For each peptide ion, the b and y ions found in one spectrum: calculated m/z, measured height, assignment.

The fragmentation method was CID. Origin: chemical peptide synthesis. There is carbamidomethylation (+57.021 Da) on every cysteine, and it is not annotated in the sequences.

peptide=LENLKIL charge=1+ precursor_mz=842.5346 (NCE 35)
243.134:2 "b2"
357.177:16 "b3"
373.281:5 "y3"
470.261:25 "b4"
486.365:3 "y4"
598.356:20 "b5"
600.408:4 "y5"
711.440:100 "b6"
729.451:2 "y6"

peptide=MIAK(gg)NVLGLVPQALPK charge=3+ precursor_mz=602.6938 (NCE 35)
244.166:13 "y2"
245.132:8 "b2"
316.169:2 "b3"
327.203:17 "y6 2+"
357.250:6 "y3"
376.737:5 "y7 2+"
386.213:3 "b6 2+"
428.287:4 "y4"
433.279:2 "y8 2+"
442.755:5 "b7 2+"
461.790:2 "y9 2+"
471.265:6 "b8 2+"
518.332:5 "y10 2+"
527.807:17 "b9 2+"
556.345:4 "y5"
558.307:22 "b4"
567.866:4 "y11 2+"
577.342:62 "b10 2+"
625.868:2 "b11 2+"
653.398:100 "y6"
672.350:2 "b5"
689.897:2 "b12 2+"
725.416:14 "b13 2+"
745.956:5 "y13 2+"
752.466:11 "y7"
771.418:9 "b6"
781.958:83 "b14 2+"
830.484:3 "b15 2+"
838.017:3 "y15 2+"
865.551:3 "y8"
884.502:4 "b7"
922.572:12 "y9"
941.524:3 "b8"
1035.656:1 "y10"
1054.608:5 "b9"
1153.676:4 "b10"

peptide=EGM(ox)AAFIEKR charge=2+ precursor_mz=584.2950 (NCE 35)
175.119:11 "y1"
187.071:6 "b2"
303.214:100 "y2"
334.107:15 "b3"
346.708:7 "y5 2+"
382.227:8 "y6 2+"
405.144:8 "b4"
417.745:9 "y7 2+"
432.257:40 "y3"
476.181:24 "b5"
491.263:50 "y8 2+"
497.239:8 "b9 2+"
519.774:90 "y9 2+"
545.341:68 "y4"
623.249:11 "b6"
692.409:100 "y5"
736.333:13 "b7"
763.446:68 "y6"
834.483:59 "y7"
865.376:40 "b8"
981.519:8 "y8"
993.471:2 "b9"

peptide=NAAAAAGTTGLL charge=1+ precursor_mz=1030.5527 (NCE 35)
399.199:1 "b5"
403.255:2 "y4"
470.236:5 "b6"
527.257:7 "b7"
561.324:6 "y6"
628.305:11 "b8"
632.361:14 "y7"
703.398:10 "y8"
729.353:15 "b9"
774.436:4 "y9"
786.374:11 "b10"
845.473:6 "y10"
899.458:100 "b11"
916.510:2 "y11"

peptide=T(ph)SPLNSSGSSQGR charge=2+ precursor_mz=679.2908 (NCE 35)
232.140:8 "y2"
360.199:9 "y3"
447.231:14 "y4"
479.190:1 "b4"
496.741:2 "y10 2+"
534.263:21 "y5"
545.268:100 "y11 2+"
588.784:6 "y12 2+"
591.284:20 "y6"
593.233:3 "b5"
765.349:17 "y8"
767.297:1 "b7"
879.391:8 "y9"
992.476:6 "y10"
1089.528:5 "y11"
1126.441:2 "b11"
1176.560:2 "y12"

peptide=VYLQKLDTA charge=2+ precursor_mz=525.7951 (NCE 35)
191.103:6 "y2"
263.139:48 "b2"
306.130:2 "y3"
373.234:1 "b6 2+"
376.223:16 "b3"
394.729:20 "y7 2+"
419.214:3 "y4"
430.747:1 "b7 2+"
476.261:8 "y8 2+"
481.271:15 "b8 2+"
504.282:12 "b4"
547.309:18 "y5"
632.377:3 "b5"
675.367:35 "y6"
745.461:9 "b6"
788.451:100 "y7"
860.488:12 "b7"
951.515:4 "y8"
961.535:1 "b8"

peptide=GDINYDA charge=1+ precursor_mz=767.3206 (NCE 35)
286.140:1 "b3"
400.183:8 "b4"
482.188:7 "y4"
563.246:100 "b5"
595.272:4 "y5"
678.273:57 "b6"